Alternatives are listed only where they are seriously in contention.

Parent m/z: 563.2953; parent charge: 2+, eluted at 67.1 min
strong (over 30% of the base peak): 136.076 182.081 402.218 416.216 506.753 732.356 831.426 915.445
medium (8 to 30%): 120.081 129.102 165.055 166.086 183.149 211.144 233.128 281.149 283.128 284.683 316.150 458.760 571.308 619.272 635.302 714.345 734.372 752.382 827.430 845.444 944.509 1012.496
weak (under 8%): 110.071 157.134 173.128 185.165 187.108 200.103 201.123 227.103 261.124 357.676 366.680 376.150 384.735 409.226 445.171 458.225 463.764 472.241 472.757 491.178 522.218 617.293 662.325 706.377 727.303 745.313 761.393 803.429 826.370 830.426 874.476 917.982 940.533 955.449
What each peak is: y1 +Y 182.081 | y2 +V 281.149 | y6 752.382 | y7 +Y 915.445 | y7^2 458.225 | y8 +P 1012.496 | y8^2 506.753 | b2 +LP 211.144 | b6 732.356 | b6^2 366.680 | b7 +L 845.444 | b8 +V 944.509 | b8^2 472.757 | y6-18 734.372 | b6-18 714.345 | b6-18^2 357.676 | b7-18 827.430 | a2 183.149 | int(PY-28) 233.128 | int(PY) 261.124 | int(PYD) 376.150 | int(DDKL) 472.241 | int(PYDD) 491.178 | int(YDDK) 522.218 | int(PYDDK) 619.272 | Imm-Y 136.076
Candidates: {"LPYDDKLVY": "98%"}
Elemental formula: C54H80N10O16
Calculated monoisotopic mass: 1124.5754 Da
Intensity explained: 54%
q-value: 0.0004
Organism: Homo sapiens

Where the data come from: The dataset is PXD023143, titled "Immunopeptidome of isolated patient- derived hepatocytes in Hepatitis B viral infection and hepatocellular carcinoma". Taxon: Homo sapiens. The sample: extract: HLA-I bound peptides (immunoprecipitation). Sample preparation did not include digestion with a protease. MS instrument: Orbitrap Fusion Lumos | fragmentation: HCD.